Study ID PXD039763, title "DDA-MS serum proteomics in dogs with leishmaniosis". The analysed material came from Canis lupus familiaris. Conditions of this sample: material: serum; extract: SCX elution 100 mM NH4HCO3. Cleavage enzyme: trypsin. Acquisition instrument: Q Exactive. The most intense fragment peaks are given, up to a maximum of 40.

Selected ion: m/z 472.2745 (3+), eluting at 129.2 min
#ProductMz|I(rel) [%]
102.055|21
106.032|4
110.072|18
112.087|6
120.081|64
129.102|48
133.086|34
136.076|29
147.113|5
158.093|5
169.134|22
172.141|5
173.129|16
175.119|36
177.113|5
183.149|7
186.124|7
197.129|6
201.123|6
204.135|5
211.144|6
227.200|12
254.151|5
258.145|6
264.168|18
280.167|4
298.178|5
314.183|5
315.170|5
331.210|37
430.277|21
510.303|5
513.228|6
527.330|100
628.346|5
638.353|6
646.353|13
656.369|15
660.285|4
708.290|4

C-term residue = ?
Residue: arginine (R).

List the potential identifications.
GKYPLSIEPVGVR
Confidence: 99%
Other possibilities: n/a

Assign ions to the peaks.
527.330 -> y5+, 331.210 -> y3+, 175.119 -> y1+, 136.076 -> immonium Y, 169.134 -> internal-PV-CO, 430.277 -> y4+, 102.055 -> immonium E, 264.168 -> y5++, 173.129 -> internal-LS-CO, 656.369 -> y6+, 646.353 -> b6+, 186.124 -> b2+, 183.149 -> internal-PL-CO, 211.144 -> internal-PL, 638.353 -> y6-H2O+, 201.123 -> internal-LS, 112.087 -> immonium R-NH3, 197.129 -> internal-PV, 628.346 -> b6-H2O+, 510.303 -> y5-NH3+, 158.093 -> y1-NH3+, 315.170 -> b6-NH3++, 298.178 -> internal-PLS, 254.151 -> internal-PVG, 314.183 -> y3-NH3+, 280.167 -> b5++

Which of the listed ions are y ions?
y1, y3, y4, y5 and y6.